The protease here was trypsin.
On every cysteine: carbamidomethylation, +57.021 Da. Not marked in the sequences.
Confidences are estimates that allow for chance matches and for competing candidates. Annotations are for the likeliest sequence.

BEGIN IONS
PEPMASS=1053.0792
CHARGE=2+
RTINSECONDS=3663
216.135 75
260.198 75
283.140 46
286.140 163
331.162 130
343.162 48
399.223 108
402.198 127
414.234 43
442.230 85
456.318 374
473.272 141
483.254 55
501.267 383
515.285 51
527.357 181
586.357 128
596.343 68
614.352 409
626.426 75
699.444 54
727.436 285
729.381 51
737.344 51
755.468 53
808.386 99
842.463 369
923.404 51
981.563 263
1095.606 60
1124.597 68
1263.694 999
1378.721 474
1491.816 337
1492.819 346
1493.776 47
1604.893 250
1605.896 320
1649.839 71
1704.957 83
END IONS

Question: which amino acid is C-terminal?
K (lysine).

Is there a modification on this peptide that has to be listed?
No, there is none to report.

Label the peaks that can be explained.
260.198 -> y2, 456.318 -> y4, 527.357 -> y5, 626.426 -> y6, 755.468 -> y7, 981.563 -> y9, 1095.606 -> y10, 1263.694 -> y12, 1378.721 -> y13, 1491.816 -> y14, 1604.893 -> y15, 216.135 -> b2, 331.162 -> b3, 402.198 -> b4, 501.267 -> b5, 614.352 -> b6, 727.436 -> b7, 842.463 -> b8, 1124.597 -> b11, 1649.839 -> b16, 483.254 -> b5-18, 596.343 -> b6-18, 473.272 -> a5, 586.357 -> a6, 699.444 -> a7, 283.140 -> internal PAN, 286.140 -> internal DAV, 399.223 -> internal DAVI, 414.234 -> internal KDAV, 1492.819 -> y14 M+1, 1605.896 -> y15 M+1

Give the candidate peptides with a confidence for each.
SKDAVIIDPANPEEVAPVLK (confident, 99%)

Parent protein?
hydroxyacylglutathione hydrolase (SMACR_02597, A0A8S9A722), residues 50 to 69.

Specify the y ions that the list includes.
y2, y4, y5, y6, y7, y9, y10, y12, y13, y14 and y15.

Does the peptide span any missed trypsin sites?
1, after K2.